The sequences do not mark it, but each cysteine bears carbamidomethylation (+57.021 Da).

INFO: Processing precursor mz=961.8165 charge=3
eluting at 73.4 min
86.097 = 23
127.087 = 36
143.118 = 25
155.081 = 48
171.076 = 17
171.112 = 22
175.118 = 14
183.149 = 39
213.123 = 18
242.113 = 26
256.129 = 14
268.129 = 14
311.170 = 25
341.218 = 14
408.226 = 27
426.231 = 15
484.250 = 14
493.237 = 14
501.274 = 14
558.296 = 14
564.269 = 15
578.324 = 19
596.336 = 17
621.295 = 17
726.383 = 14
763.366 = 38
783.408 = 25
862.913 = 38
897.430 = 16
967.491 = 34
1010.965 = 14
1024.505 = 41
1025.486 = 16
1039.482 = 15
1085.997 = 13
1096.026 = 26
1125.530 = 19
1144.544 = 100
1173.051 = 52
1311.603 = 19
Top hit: GITGPIGPP[Oxidation]GPAGAP[Oxidation]GDKGETGPSGPAGPTGAR - very low; GLTGPIGPP[Oxidation]GPAGAP[Oxidation]GDKGETGPSGPAGPTGAR - very low
These differ only by I and L, which have the same mass.
Observed mass: 2882.428 Da
Labelled peaks, taking the likeliest candidate: 86.097 = Imm-L/I; 127.087 = internal GP-CO; 143.118 = a2+; 155.081 = internal GP; 171.076 = internal P[Oxidation]G; 171.112 = b2+; 175.118 = y1+; 242.113 = internal GAP[Oxidation]; 256.129 = internal TGP; 268.129 = internal GPP[Oxidation]; 311.170 = b4-H2O+; 408.226 = b5-H2O+; 426.231 = b5+; 484.250 = y11++; 493.237 = internal PP[Oxidation]GPAG; 501.274 = y5+; 558.296 = y6+; 578.324 = b7-H2O+; 596.336 = b7+; 726.383 = y8+; 783.408 = y9+; 862.913 = y19++; 967.491 = y11+; 1010.965 = y23++; 1024.505 = y12+; 1039.482 = y24++; 1096.026 = y25++; 1144.544 = y26++; 1173.051 = y27++; 1311.603 = y15+

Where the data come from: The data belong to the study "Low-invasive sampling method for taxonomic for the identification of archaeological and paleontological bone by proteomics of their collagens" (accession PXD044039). Sample conditions: material: bone. The peptides result from digestion with trypsin. Which instrument? Q Exactive Plus.